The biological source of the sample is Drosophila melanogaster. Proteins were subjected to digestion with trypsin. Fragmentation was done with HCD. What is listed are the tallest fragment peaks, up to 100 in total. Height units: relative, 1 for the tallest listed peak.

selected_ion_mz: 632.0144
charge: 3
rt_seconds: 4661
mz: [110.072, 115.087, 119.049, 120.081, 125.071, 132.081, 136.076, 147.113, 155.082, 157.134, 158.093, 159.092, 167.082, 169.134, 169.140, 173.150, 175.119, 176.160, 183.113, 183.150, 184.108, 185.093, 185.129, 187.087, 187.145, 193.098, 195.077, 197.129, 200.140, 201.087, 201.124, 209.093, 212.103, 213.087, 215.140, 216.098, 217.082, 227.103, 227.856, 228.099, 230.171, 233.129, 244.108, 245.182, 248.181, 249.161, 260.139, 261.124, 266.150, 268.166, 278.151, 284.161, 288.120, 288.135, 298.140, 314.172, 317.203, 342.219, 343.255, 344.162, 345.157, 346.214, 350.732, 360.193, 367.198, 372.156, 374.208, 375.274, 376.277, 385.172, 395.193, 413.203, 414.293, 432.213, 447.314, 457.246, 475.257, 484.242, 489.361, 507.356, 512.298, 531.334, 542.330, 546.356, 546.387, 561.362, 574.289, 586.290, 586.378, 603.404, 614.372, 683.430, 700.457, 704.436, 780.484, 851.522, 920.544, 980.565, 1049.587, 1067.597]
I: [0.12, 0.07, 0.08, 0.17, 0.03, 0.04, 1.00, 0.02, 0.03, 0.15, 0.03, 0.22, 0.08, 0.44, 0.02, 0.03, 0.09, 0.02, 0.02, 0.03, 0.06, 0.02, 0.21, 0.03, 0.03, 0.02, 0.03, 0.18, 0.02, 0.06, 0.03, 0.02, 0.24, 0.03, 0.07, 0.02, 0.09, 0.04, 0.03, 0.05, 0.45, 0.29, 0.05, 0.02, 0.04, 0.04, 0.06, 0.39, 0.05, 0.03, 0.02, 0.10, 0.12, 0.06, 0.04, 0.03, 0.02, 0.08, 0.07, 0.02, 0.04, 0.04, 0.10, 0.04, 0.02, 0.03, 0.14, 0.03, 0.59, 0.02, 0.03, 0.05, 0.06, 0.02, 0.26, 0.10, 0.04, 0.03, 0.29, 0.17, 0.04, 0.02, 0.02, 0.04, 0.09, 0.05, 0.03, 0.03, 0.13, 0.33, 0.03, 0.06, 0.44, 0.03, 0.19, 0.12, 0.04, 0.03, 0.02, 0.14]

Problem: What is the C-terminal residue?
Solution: The residue is lysine (K).

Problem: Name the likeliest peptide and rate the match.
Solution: IAEPYITWGYPNLK[TMT6plex] (0.99)

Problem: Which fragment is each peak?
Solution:
376.28: y1
489.36: y2
245.18: y2++
603.40: y3
700.46: y4
350.73: y4++
920.54: y6
185.13: b2
314.17: b3
574.29: b5
586.38: y3-NH3
683.43: y4-NH3
342.22: y4-NH3++
157.13: a2
298.14: AEP internal
345.16: TWG internal
374.21: PYI internal
475.26: PYIT internal
136.08: imm. Y
159.09: imm. W
230.17: tag ion

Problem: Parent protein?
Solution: Large ribosomal subunit protein uL30 (RpL7, P32100), residues 138 to 151.

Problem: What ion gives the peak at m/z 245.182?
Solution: Peak at m/z 245.182, assigned y2++: the last 2 residues (LK), charge 2+.